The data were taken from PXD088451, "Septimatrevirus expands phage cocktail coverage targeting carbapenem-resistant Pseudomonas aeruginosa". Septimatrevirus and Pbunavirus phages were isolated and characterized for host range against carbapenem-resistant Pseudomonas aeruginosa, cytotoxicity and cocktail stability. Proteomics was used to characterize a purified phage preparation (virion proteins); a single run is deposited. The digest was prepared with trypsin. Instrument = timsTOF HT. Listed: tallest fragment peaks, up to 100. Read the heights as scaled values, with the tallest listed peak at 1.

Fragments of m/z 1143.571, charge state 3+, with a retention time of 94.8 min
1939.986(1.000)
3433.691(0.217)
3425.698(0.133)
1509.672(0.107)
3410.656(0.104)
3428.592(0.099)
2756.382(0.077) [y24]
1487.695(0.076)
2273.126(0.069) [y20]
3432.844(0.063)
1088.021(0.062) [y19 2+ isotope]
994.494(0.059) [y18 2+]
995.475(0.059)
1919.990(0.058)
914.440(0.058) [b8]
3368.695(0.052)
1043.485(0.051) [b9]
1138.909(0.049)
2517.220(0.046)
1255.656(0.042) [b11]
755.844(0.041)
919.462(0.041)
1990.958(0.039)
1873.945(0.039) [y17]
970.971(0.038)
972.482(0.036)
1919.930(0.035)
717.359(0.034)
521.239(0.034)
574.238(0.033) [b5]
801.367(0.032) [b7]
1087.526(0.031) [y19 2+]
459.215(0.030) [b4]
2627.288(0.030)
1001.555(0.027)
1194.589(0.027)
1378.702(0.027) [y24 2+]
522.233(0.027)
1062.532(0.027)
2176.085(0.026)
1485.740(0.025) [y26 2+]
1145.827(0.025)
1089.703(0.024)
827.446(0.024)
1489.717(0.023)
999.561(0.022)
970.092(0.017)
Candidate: SEEIDVQLEIVWNPVDSTSSQQQAELNNKK
Posterior probability: 90%
Modifications: none; Monoisotopic mass: 3427.6743 Da; Bonds covered: 10 of 29; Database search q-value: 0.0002; From protein: Uncharacterized protein (A0A6M4B9T0)